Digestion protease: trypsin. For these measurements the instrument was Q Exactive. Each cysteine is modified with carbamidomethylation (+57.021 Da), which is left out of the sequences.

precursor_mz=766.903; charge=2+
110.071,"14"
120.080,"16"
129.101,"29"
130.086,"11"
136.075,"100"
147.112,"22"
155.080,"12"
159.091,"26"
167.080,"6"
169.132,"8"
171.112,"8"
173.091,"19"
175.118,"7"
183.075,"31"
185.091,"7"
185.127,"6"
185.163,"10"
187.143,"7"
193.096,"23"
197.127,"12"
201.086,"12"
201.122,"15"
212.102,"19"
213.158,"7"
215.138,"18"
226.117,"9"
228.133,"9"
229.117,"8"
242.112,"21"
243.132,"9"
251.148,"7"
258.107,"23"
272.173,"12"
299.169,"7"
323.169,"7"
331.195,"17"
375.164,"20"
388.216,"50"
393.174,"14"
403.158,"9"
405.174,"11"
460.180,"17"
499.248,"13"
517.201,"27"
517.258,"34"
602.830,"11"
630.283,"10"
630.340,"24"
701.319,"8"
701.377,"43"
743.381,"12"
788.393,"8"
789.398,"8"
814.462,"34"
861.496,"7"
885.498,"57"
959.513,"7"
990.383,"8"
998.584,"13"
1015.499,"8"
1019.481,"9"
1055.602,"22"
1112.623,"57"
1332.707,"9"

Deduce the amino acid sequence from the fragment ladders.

Neutral precursor mass: 1531.791 Da, from m/z 766.903 at charge 2+.

y-ion ladder, read starting at the C-terminus, from H2O plus a proton (19.018):
y1 147.112: +128.094 = K
y3 331.195: +184.083 = a gap (could be P + S, in either order)
y4 388.216: +57.021 = G
y5 517.258: +129.042 = E
y6 630.340: +113.082 = L/I
y7 701.377: +71.037 = A
y8 814.462: +113.085 = L/I
y9 885.498: +71.036 = A
y10 998.584: +113.086 = L/I
y11 1055.602: +57.018 = G
y12 1112.623: +57.021 = G
y14 1332.707: +220.084 = a gap (could be G + Y, in either order)
Going from the last y ion to the whole peptide (MH+): 200.09 = a gap (could be A + E, in either order)

For the b series, read from the N-terminus and start from a proton (1.007):
b2 201.086: +200.079 = a gap (could be A + E, in either order)
b3 258.107: +57.021 = G

The complement of y 1112.623 lies 163.08 from b 258.107: Y

So far the sequence reads [gap 200.079]GYGGLALALEG[gap 184.083]K, with masses in place of the unread parts. L = Leu or Ile.

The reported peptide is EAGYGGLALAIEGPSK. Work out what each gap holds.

200.079: EA, 200.080 by calculation
184.083: PS, 184.085 by calculation
Whole peptide: calculated 1531.788 Da, measured 1531.791.

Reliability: almost certain
Fragment matches: 129.101 [y1-H2O], 130.086 [y1-NH3], 136.075 [imm(Y)], 147.112 [y1], 155.080 [GP internal], 167.080 [PS-H2O internal], 171.112 [GL internal], 173.091 [a2], 183.075 [b2-H2O], 185.091 [PS internal], 185.127 [LA internal], 201.086 [b2], 215.138 [IE-CO internal], 228.133 [GGL internal], 242.112 [GPS internal], 243.132 [IE internal], 258.107 [b3], 299.169 [GGLA internal], 331.195 [y3], 388.216 [y4], 403.158 [b4-H2O], 460.180 [b5-H2O], 499.248 [y5-H2O], 517.201 [b6-H2O], 517.258 [y5], 630.283 [b7-H2O], 630.340 [y6], 701.319 [b8-H2O], 701.377 [y7], 814.462 [y8], 885.498 [y9], 998.584 [y10], 1055.602 [y11], 1112.623 [y12], 1332.707 [y14]